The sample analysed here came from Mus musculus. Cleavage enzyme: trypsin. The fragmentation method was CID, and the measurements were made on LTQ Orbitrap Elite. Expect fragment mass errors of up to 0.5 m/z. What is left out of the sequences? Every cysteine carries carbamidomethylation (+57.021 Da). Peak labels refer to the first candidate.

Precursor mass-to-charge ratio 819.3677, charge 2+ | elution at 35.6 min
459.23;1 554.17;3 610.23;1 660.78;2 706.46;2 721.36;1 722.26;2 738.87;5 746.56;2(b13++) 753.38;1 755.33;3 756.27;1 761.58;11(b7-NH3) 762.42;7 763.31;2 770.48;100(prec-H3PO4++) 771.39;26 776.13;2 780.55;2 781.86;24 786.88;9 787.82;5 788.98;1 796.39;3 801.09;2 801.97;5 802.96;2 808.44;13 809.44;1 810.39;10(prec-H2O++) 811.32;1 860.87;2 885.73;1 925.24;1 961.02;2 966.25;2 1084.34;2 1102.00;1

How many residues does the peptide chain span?
Residues: 14.

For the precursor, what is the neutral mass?
Using (m/z − 1.00728) × 2, the mass is 1636.721 Da.

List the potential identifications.
NRAPDS[+79.9663]GAEVEREK (high, 99%)

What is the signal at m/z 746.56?
You are looking at b13++ at m/z 746.56, which corresponds to the first 13 residues (NRAPDSGAEVERE), charge 2+.

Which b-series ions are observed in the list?
b13.

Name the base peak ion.
The ion observed at m/z 770.48 is prec-H3PO4++. It represents the whole peptide after loss of phosphoric acid.